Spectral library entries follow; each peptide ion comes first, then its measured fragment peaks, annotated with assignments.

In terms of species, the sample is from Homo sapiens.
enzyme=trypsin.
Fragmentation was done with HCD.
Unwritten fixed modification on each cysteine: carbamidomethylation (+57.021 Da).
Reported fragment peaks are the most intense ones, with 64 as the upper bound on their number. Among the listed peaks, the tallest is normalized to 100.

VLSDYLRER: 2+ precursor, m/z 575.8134
[
110.071 (7)
112.087 (4) = imm R-17
120.081 (3)
129.102 (2)
136.076 (12) = imm Y
166.061 (7)
175.119 (34) = y1
185.165 (52) = a2
201.123 (3) = int. LS
213.160 (20) = b2
223.155 (8)
234.124 (14)
242.149 (4)
251.150 (67)
286.150 (3) = y2-18
300.191 (3) = b3
304.161 (6) = y2
307.176 (5)
325.187 (3)
326.171 (6)
335.170 (8)
355.069 (5)
360.194 (2) = y5-17^2+
364.233 (16)
368.708 (100) = y5^2+
379.208 (4)
417.708 (3) = y6-17^2+
426.220 (7) = y6^2+
443.235 (5) = y3-17
460.264 (3) = y3
462.251 (6)
463.229 (13)
469.738 (22) = y7^2+
492.292 (16)
517.769 (3) = y8-17^2+
526.280 (23) = y8^2+
556.321 (7) = y4-17
558.297 (7)
566.810 (19) = precursor-18^2+
573.348 (4) = y4
580.312 (4)
694.383 (3)
719.385 (14) = y5-17
720.377 (3)
736.414 (7) = y5
737.406 (3)
764.359 (5)
782.370 (7)
791.404 (3)
834.409 (10) = y6-17
847.475 (5) = b7
851.438 (5) = y6
878.432 (10)
896.453 (8)
903.427 (3)
920.451 (5) = y7-18
921.442 (60) = y7-17
938.467 (22) = y7
948.513 (10) = a8
976.508 (16) = b8
991.520 (3)
994.521 (15)
1034.528 (13) = y8-17
1051.551 (3) = y8
]
Posterior probability: 0.99

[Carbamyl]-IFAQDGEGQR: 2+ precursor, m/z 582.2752
[
101.071 (12) = imm Q
102.055 (6) = imm E
116.071 (8)
120.081 (84) = imm F
127.087 (9)
129.102 (100) = a1
130.065 (10)
136.076 (21)
142.123 (13)
147.113 (6)
155.081 (8)
155.127 (6)
157.097 (64) = b1
169.133 (8)
172.072 (8)
173.129 (6)
175.119 (15) = y1
185.127 (13)
191.118 (13) = int. FA-28
197.128 (36)
200.103 (7) = int. AQ
201.123 (11)
215.077 (6)
219.113 (13) = int. FA
233.165 (18)
235.144 (7)
241.191 (7)
244.093 (8) = int. QD
261.159 (13)
269.153 (9)
269.185 (11)
304.165 (60) = b2
312.192 (23)
313.195 (27)
347.172 (8) = int. FAQ
357.213 (9)
360.199 (17) = y3
367.137 (6)
371.206 (8)
375.203 (14) = b3
385.147 (8)
386.173 (7) = y7-18^2+
457.250 (6)
457.751 (15)
462.199 (6) = int. FAQD
466.310 (8)
504.231 (9) = y9^2+
539.361 (9)
542.246 (8)
546.263 (39) = y5
559.302 (17)
646.333 (19)
647.337 (22)
661.290 (56) = y6
663.314 (19)
762.380 (12)
772.321 (14) = y7-17
789.348 (59) = y7
804.333 (10)
817.444 (9)
843.360 (6) = b8-18
860.385 (73) = y8
863.430 (8)
1007.454 (65) = y9
]
Posterior probability: 0.99

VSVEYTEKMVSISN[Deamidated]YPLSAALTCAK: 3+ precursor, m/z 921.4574
[
201.123 (9) = y2-17
219.116 (71)
226.119 (6)
231.097 (6)
237.123 (6)
241.081 (7)
247.111 (58)
259.092 (25)
260.100 (6)
270.145 (10)
316.132 (31)
332.196 (7)
334.143 (30)
360.155 (7)
378.181 (11) = y3
388.149 (30)
401.222 (6)
406.161 (18)
425.202 (7)
429.217 (18)
459.188 (24)
477.198 (24)
479.228 (19) = y4
538.289 (9)
539.286 (6)
562.287 (7)
565.260 (8)
590.279 (7)
592.314 (12) = y5
663.350 (12) = y6
734.385 (7) = y7
739.406 (6)
746.335 (6)
747.359 (7)
787.406 (6)
803.410 (18) = y8-18
811.367 (13)
821.424 (12) = y8
892.442 (39)
893.444 (40)
993.489 (19)
994.497 (24)
999.488 (6)
1031.557 (73) = y10
1032.560 (100)
1086.534 (6)
1104.529 (11)
1105.517 (13)
1122.554 (12)
1128.544 (10)
1194.621 (13) = y11
1195.627 (21)
1241.594 (6)
1252.589 (21)
1253.593 (48) = b11
1308.670 (8)
1309.659 (17) = y12
1366.670 (15) = b12
1395.695 (15)
1396.697 (49) = y13
1398.676 (6)
1437.699 (6)
1509.771 (14) = y14
1596.807 (16) = y15
]
Posterior probability: 0.98

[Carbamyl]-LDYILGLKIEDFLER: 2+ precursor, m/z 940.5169
[
101.071 (11)
102.055 (12) = imm E
104.053 (12)
110.071 (17)
115.087 (7)
120.081 (53) = imm F
129.102 (44) = a1
130.065 (8)
134.993 (13)
135.122 (22)
136.076 (100) = imm Y
143.118 (9) = int. LG-28
147.112 (6)
153.133 (7)
157.097 (16) = b1
157.133 (5)
159.092 (9)
166.965 (9)
171.113 (5) = int. LG
173.128 (8)
175.119 (34) = y1
183.149 (10)
185.129 (5)
185.165 (5)
187.144 (5)
197.128 (7)
199.181 (6)
200.140 (5)
201.123 (11)
211.144 (7)
213.161 (5)
215.139 (7) = int. IE-28
226.119 (6)
227.102 (6)
228.134 (9)
229.117 (7)
242.149 (7)
243.132 (10) = int. IE
249.160 (8)
272.124 (32) = b2
304.162 (5) = y2
392.184 (8) = int. DYI
407.192 (25) = a3
435.187 (63) = b3
548.272 (29) = b4
564.313 (29) = y4
599.321 (7)
661.359 (5) = b5
666.876 (9) = y11^2+
667.392 (5)
679.341 (8) = y5
718.377 (10) = b6
804.957 (11) = y13^2+
808.384 (12) = y6
862.476 (7)
919.012 (15)
921.469 (26) = y7
931.994 (10) = precursor-17^2+
1049.562 (27) = y8
1162.655 (10) = y9
1219.668 (45) = y10
1332.753 (34) = y11
1334.742 (6)
1445.834 (7) = y12
]
Posterior probability: 0.90